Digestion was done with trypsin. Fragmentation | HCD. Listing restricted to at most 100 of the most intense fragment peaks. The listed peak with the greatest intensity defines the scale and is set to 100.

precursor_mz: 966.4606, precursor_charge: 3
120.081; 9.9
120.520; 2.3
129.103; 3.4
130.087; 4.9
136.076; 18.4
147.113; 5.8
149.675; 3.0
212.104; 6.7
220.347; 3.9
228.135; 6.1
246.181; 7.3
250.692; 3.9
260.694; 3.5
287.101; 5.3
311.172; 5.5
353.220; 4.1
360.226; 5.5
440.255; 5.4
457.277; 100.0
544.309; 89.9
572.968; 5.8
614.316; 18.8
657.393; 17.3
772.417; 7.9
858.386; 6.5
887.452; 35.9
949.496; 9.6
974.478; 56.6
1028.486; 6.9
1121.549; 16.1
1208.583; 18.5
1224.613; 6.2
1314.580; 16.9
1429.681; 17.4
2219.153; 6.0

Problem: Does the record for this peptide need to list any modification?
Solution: Yes (deamidation on N20).

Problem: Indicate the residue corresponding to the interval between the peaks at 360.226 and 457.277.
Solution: The peaks are 97.051 apart, matching proline (P) with residue mass 97.053.

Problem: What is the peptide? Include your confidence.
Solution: LNASDLDEGLNGDIVYSFSN[+0.9840]DISPNVK, very strong, 99%

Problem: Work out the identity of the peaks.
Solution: 120.081: Imm-F; 129.103: y1-H2O; 130.087: y1-NH3; 136.076: Imm-Y; 147.113: y1; 212.104: int. PN; 228.135: b2; 246.181: y2; 287.101: int. NGD; 311.172: int. PNV; 360.226: y3; 440.255: y4-NH3; 457.277: y4; 544.309: y5; 614.316: b6; 657.393: y6; 772.417: y7; 858.386: b8; 887.452: y8; 974.478: y9; 1028.486: b10; 1121.549: y10; 1208.583: y11; 1314.580: b13